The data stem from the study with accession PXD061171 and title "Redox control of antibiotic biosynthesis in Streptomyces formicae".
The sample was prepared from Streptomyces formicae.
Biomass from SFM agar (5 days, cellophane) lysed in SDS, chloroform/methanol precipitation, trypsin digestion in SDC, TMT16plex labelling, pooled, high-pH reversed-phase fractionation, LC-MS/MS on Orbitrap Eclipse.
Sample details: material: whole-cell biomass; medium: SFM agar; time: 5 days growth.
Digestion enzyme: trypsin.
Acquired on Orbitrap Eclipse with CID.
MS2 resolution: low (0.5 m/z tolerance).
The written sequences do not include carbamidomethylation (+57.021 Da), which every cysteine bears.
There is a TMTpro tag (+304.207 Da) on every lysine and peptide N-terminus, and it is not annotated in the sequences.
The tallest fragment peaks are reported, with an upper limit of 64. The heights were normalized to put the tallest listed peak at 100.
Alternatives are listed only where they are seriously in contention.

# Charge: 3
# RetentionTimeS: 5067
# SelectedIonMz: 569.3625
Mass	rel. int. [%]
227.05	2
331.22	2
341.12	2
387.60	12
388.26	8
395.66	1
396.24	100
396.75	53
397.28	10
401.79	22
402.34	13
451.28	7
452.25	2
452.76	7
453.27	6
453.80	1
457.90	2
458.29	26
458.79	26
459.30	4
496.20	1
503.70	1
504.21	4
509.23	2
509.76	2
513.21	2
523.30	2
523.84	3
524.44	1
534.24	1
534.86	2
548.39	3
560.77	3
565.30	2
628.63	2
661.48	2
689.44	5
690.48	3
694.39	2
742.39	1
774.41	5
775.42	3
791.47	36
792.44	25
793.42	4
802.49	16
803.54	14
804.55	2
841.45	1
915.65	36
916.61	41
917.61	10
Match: TIGLLLPENK, probability 99%
Error: +1.3 ppm; Cleavages seen: 4 of 9; From protein: L-arabinose-binding periplasmic protein AraF (KY5_6183, A0A291QHL6); Position in protein: 41-50; Organism: Streptomyces formicae; Measured neutral mass: 1705.066 Da
Explained peaks: 451.28 -> y1 +K | 791.47 -> y4 +PEN | 396.24 -> y4^2+ | 452.76 -> y5^2+ +L | 689.44 -> b4 | 802.49 -> b5 +L | 401.79 -> b5^2+ | 915.65 -> b6 +L | 458.29 -> b6^2+ | 774.41 -> y4-NH3 | 452.25 -> y1 isotope | 690.48 -> b4 isotope | 775.42 -> y4-NH3 isotope